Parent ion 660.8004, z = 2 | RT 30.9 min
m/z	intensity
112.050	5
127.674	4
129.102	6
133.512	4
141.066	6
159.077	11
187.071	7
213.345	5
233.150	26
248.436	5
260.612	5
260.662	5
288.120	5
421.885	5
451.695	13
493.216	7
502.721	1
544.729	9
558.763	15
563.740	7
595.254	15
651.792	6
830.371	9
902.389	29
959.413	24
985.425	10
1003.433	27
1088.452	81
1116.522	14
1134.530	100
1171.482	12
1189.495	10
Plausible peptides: {"GEPERSSSEETL": "high, 90%"}
PTMs: none
Elemental formula: C52H85N15O25
Monoisotopic mass: 1319.5841 Da
Precursor mass error: +1.6 ppm
Protein: TSC22 domain family protein 1 (TSC22D1, Q15714)
Residues: 166-177
Taxon: Homo sapiens
Precursor neutral mass: 1319.586 Da
Fragment ions:
159.077: a2+
187.071: b2+
233.150: y2+
544.729: b10++
558.763: y10-H2O++
595.254: b11++
651.792: precursor-H2O++
830.371: b8+
959.413: b9+
1088.452: b10+
1116.522: y10-H2O+
1134.530: y10+
1171.482: b11-H2O+
1189.495: b11+

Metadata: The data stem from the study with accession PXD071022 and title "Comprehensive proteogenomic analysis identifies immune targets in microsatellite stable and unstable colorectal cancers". Sample from Homo sapiens. Sample conditions: material: primary tumor tissue (colon); clinical group: colorectal adenocarcinoma; extract: HLA class I peptides (W6/32 immunoprecipitation). Sample preparation did not include digestion with a protease. Recorded on Orbitrap Ascend.